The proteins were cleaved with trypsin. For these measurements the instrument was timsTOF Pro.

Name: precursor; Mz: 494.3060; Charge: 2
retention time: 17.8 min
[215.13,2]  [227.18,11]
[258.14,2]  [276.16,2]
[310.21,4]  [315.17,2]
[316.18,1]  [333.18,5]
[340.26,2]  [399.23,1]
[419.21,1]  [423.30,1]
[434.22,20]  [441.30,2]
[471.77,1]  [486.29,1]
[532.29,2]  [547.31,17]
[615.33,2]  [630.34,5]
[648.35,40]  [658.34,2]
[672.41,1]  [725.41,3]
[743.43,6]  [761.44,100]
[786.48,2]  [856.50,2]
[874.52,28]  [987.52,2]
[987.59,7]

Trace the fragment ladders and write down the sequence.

Precursor (2+) at m/z 494.3060: neutral mass 986.597 Da.

Series: y; read from: C-terminus; start: water plus a proton (19.018):
y2 276.16: +257.14 = a gap, perhaps E + K, or R + T
y3 333.18: +57.02 = G
y4 434.22: +101.04 = T
y5 547.31: +113.09 = L/I
y6 648.35: +101.04 = T
y7 761.44: +113.09 = L/I
y8 874.52: +113.08 = L/I
What is left from the last y ion to MH+: 113.08 = L/I

b series, N-terminal end first, starting from the mass of a proton (1.007):
b2 227.18: +226.17 = a gap consistent with L/I + L/I
b3 340.26: +113.08 = L/I
b4 441.30: +101.04 = T

Result: LLLTLTG[gap 257.14], incomplete where a mass is shown. Read L as L or I.

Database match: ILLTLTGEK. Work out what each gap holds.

- EK: calculated 257.138, observed 257.14
The peptide's calculated mass is 986.601 Da.

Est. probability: 0.99
Fragment ions: y7+ = 761.44, y6+ = 648.35, y8+ = 874.52, y4+ = 434.22, y5+ = 547.31, b2+ = 227.18, y7-H2O+ = 743.43, y3+ = 333.18, y6-H2O+ = 630.34, b3+ = 340.26, y2-H2O+ = 258.14, y2+ = 276.16, b4+ = 441.30, y8-H2O+ = 856.50, internal TLT = 316.18, b4-H2O+ = 423.30